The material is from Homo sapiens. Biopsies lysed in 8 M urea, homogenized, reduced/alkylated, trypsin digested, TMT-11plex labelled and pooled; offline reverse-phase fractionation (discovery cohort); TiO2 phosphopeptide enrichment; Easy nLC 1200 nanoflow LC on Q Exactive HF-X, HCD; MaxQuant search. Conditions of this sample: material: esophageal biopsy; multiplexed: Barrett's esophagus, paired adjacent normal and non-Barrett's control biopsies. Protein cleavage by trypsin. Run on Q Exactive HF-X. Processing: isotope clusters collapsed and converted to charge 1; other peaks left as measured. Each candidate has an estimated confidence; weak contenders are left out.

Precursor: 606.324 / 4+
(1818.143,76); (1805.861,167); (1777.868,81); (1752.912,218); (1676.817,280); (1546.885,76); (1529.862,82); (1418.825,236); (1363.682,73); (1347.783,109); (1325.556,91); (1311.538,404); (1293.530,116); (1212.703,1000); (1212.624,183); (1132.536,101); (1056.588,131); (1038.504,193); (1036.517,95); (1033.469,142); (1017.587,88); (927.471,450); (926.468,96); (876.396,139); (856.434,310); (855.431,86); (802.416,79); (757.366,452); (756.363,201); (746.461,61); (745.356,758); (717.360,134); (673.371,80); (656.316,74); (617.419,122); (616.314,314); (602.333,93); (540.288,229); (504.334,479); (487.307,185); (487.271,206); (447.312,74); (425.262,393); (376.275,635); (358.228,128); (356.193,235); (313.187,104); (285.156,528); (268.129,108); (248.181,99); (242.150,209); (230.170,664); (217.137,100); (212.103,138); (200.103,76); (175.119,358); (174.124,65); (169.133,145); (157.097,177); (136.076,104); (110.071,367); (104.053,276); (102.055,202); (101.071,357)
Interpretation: [TMT6plex]-QEEEMQAK[TMT6plex]EDELQK[TMT6plex]
Conf.: very high, 99%
Other possibilities: n/a
Formula: C94[13C]12H175N22[15N]3O36S; Calculated monoisotopic mass: 2421.2666 Da; Bond coverage: 11 of 13; Protein match: Myosin-11 (MYH11, P35749); Location: 850-863; Taxon: Homo sapiens; Neutral mass: 2421.267 Da; Residues the ladder does not order: K8-D10
What each peak is: 101.071 is imm. Q; 102.055 is imm. E; 104.053 is imm. M; 230.170 is whole tag; 358.228 is b1+; 376.275 is y1+; 487.271 is b2+; 487.307 is y2-NH3+; 504.334 is y2+; 602.333 is K[TMT6plex]ED internal; 616.314 is b3+; 617.419 is y3+; 673.371 is AK[TMT6plex]ED internal; 717.360 is a4+; 745.356 is b4+; 746.461 is y4+; 876.396 is b5+; 1347.783 is y7+; 1418.825 is y8+; 1529.862 is y9-NH3+; 1546.885 is y9+; 1676.817 is b10+; 1777.868 is a11+; 1805.861 is b11+